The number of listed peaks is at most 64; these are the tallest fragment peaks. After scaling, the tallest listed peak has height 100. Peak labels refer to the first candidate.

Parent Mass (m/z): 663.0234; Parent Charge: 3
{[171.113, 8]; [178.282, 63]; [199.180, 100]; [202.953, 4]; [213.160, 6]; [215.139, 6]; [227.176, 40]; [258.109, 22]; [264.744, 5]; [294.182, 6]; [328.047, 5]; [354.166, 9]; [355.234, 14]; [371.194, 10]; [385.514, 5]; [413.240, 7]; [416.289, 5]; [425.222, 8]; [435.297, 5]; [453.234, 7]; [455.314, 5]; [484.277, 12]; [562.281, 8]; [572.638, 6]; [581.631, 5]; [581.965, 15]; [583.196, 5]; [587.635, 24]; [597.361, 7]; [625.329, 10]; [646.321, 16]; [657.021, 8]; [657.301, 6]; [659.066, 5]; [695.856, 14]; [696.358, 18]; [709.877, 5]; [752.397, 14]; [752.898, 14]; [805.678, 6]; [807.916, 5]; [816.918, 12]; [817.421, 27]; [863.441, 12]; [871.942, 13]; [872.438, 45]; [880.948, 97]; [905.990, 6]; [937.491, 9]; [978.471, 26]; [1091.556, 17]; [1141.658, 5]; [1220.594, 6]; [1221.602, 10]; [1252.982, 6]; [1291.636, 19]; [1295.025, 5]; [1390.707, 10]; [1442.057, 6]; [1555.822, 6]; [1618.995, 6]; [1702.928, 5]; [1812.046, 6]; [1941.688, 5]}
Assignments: 171.11: VA internal, 199.18: a(2), 213.16: IV internal, 227.18: b(2), 258.11: QE internal, 294.18: y(2), 355.23: b(3), 371.19: IQE internal, 413.24: EIVA internal, 425.22: y(3), 484.28: b(4), 562.28: y(4), 587.64: y(15)^3, 597.36: b(5), 625.33: y(16)^3, 646.32: y(11)^2, 657.02: p-H2O^3, 695.86: y(12)^2, 696.36: y(12)^2 isotope, 752.40: y(13)^2, 752.90: y(13)^2 isotope, 807.92: y(14)-H2O^2, 816.92: y(14)^2, 863.44: y(7), 871.94: y(15)-H2O^2, 872.44: y(15)-NH3^2, 880.95: y(15)^2, 937.49: y(16)^2, 978.47: y(8), 1091.56: y(9), 1220.59: y(10), 1291.64: y(11), 1390.71: y(12)
Top candidate: LIQEIVAEIDTSLHMFK
Probability: 0.99
Elemental formula: C90H147N21O27S | Monoisotopic mass: 1986.0496 Da | Error: -0.6 ppm | Explained intensity: 71% | Backbone bonds with an ion: 13 of 16 | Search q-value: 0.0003 | Source protein: Methyl-accepting chemotaxis protein McpB (mcpB, P39215)

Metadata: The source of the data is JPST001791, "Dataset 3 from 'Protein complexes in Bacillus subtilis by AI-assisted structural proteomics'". This one is from Bacillus subtilis subsp. subtilis str. 168. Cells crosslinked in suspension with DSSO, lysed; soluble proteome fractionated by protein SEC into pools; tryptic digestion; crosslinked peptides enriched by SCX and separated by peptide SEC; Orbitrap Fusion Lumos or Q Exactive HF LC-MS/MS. The sample: strain: 168; material: cells, soluble proteome; treatment: in-cell crosslinking with DSSO; extract: crosslinked peptides enriched by cation exchange and size exclusion chromatography. Cleaved with trypsin. Tandem mass spectra were obtained on Orbitrap Fusion Lumos.